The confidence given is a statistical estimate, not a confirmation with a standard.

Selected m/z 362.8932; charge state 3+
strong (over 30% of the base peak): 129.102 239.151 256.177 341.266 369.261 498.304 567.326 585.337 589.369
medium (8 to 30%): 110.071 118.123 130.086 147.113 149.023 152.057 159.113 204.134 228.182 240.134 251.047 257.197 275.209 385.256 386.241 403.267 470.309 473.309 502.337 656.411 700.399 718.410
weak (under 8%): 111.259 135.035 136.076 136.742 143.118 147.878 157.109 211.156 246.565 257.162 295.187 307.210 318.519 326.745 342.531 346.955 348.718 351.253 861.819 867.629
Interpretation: RVLESVQKK
Estimated confidence: 99%
Mods: none; Precursor mass error: +1.9 ppm; Intensity explained: 74%; Bonds covered: 7 of 8; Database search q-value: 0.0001; Protein match: Paired amphipathic helix protein Sin3b (SIN3B, O75182); Protein positions: 506-514; Neutral mass: 1085.658 Da
Peaks accounted for:
y1 +K: 147.113
y2 +K: 275.209
y3 +Q: 403.267
y4 +V: 502.337
y5 +S: 589.369
y5^2: 295.187
y6 +E: 718.410
b2 +RV: 256.177
b3 +L: 369.261
b4 +E: 498.304
b5 +S: 585.337
y1-H2O: 129.102
y1-NH3: 130.086
y2-H2O: 257.197
y3-H2O: 385.256
y3-NH3: 386.241
y6-H2O: 700.399
b2-NH3: 239.151
b3-H2O: 351.253
b5-H2O: 567.326
a2: 228.182
a3: 341.266
a4: 470.309
internal QK: 257.162

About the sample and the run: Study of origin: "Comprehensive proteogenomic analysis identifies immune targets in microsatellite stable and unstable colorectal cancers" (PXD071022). The biological material was derived from Homo sapiens. Recorded for this sample: material: primary tumor tissue (sigmoid colon); clinical group: colon adenocarcinoma; extract: HLA class I peptides (W6/32 immunoprecipitation). Enzyme: none (no digestion step). Instrument used: Orbitrap Ascend.